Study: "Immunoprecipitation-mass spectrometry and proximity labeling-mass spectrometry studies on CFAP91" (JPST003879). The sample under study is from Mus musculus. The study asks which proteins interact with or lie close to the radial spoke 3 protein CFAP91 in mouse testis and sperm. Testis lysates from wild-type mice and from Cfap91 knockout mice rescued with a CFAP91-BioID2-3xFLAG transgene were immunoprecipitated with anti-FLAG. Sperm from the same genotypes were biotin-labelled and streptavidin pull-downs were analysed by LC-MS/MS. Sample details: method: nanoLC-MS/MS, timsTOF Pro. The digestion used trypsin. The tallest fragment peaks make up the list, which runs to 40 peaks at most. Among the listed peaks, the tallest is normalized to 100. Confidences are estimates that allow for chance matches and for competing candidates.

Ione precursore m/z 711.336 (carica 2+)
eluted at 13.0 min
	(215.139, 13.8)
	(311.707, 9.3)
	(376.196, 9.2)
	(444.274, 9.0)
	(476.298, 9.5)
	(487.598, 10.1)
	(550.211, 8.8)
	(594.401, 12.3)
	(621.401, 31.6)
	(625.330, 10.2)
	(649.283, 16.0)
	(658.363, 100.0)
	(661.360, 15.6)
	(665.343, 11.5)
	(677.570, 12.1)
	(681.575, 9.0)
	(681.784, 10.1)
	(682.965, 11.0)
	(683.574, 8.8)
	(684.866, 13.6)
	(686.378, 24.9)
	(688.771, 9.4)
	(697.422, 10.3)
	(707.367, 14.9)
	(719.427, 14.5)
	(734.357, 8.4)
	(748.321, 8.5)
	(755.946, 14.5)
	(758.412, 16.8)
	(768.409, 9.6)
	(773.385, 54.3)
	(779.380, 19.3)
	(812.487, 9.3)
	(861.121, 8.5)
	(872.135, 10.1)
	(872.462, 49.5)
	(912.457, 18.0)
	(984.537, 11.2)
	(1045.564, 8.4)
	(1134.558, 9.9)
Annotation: 658.363: y(5); 773.385: y(6); 872.462: y(7); 649.283: b(6); 1134.558: y(9); 550.211: b(5)
Plausible peptides:
1. ASEDFVDPWTVR | highly likely
Modified residues: none
Formula: C64H92N16O21
Theoretical neutral mass: 1420.6623 Da
Protein: Tryptophan--tRNA ligase, cytoplasmic (Wars1, P32921)
Protein's organism: Mus musculus